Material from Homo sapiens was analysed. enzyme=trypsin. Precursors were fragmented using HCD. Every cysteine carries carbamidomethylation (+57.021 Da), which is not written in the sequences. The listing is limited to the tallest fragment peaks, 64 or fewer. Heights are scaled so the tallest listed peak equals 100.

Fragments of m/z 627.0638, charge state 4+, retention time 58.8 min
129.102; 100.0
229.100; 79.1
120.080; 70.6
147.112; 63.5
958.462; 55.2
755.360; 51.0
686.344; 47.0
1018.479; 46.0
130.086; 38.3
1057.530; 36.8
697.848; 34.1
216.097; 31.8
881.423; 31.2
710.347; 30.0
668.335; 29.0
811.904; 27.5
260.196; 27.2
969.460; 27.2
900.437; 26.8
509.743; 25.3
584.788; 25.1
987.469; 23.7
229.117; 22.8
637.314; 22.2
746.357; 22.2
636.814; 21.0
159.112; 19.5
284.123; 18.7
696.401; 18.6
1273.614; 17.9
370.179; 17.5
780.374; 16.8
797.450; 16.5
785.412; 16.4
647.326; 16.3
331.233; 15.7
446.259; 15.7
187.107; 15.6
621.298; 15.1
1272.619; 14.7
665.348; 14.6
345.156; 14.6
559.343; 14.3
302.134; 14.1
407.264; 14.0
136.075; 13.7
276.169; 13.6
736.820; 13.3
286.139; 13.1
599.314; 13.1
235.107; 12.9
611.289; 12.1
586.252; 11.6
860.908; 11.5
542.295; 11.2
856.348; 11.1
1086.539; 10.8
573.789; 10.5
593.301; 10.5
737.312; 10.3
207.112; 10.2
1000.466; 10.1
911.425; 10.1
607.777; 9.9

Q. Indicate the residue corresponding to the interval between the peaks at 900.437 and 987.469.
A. Taking the difference yields 87.032, in agreement with serine (S), residue mass 87.032.

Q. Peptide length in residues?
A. Peptide length = 23 residues.

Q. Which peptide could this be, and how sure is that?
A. KVNAEGSVDSVFSQ(+0.98)VCTHLDALK (prob. 0.99)

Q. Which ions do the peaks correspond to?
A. imm. F (120.08) | y1-H2O (129.10) | y1-NH3 (130.09) | y1 (147.11) | y2 (260.20) | SVD-H2O internal (284.12) | SVD internal (302.13) | y3 (331.23) | y4 (446.26) | b5 (542.30) | y5 (559.34) | y10-NH3++ (584.79) | y10++ (593.30) | b6 (599.31) | y11++ (636.81) | y11++ isotope (637.31) | b7-H2O (668.34) | b7 (686.34) | y6 (696.40) | y12++ (710.35) | b8 (785.41) | y7 (797.45) | y15++ (860.91) | b9 (900.44) | b10-H2O (969.46) | b10 (987.47) | b11 (1086.54) | y11 (1272.62) | y11 isotope (1273.61)

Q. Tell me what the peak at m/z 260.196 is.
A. Peak m/z 260.196 -> y2: the last 2 residues (LK), charge 1+.

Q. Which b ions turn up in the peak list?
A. b5, b6, b7, b8, b9, b10 and b11.

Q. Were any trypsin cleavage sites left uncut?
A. The chain stayed uncut after K1, which makes 1.

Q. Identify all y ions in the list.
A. y1, y2, y3, y4, y5, y6, y7, y10, y11, y12 and y15.